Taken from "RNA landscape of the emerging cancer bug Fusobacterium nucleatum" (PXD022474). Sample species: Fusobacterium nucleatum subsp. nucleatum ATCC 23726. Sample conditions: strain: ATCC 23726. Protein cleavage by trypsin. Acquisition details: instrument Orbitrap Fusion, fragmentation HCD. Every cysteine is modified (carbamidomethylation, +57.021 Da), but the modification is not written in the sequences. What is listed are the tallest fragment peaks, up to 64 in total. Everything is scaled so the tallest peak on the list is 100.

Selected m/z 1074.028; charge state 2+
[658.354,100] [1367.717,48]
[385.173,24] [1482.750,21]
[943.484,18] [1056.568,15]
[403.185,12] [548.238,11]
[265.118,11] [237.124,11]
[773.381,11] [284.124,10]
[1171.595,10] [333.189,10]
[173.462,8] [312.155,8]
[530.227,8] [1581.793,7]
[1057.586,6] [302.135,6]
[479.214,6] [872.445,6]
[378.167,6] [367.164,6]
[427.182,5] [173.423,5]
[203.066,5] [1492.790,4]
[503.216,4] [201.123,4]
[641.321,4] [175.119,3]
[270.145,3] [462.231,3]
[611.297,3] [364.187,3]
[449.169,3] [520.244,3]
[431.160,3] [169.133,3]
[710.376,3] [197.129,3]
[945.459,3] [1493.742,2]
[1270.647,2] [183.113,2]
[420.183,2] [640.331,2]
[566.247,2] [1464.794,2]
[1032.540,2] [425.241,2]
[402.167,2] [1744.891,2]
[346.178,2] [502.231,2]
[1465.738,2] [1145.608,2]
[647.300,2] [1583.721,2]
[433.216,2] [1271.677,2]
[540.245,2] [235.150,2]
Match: DSVTYVDPVDIAVDPVEGTR, almost certain, 99%
Chemical formula: C93H147N23O35; Explained intensity: 80%; Cleavages seen: 15 of 19; Protein: Fructose-1,6-bisphosphatase (glpX, D5RCD7); Species: Fusobacterium nucleatum; Measured neutral mass: 2146.041 Da
Peak annotations: 658.35 y6+, 1367.72 y13+, 385.17 b4-H2O+, 1482.75 y14+, 943.48 y9+, 1056.57 y10+, 403.19 b4+, 548.24 b5-H2O+, 265.12 int TY, 237.12 int TY-CO, 773.38 y7+, 284.12 b3-H2O+, 1171.60 y11+, 333.19 y3+, 312.16 int VDP, 302.14 b3+, 479.21 int TYVD, 872.45 y8+, 378.17 int YVD, 427.18 int DPVD, 203.07 b2+, 201.12 int VT, 641.32 y6-NH3+, 175.12 y1+, 462.23 y4+, 364.19 int VTY, 169.13 int PV-CO, 197.13 int PV, 183.11 int VT-H2O, 566.25 b5+, 425.24 int PVDI, 1744.89 y16+, 346.18 int VTY-H2O, 647.30 b6-H2O+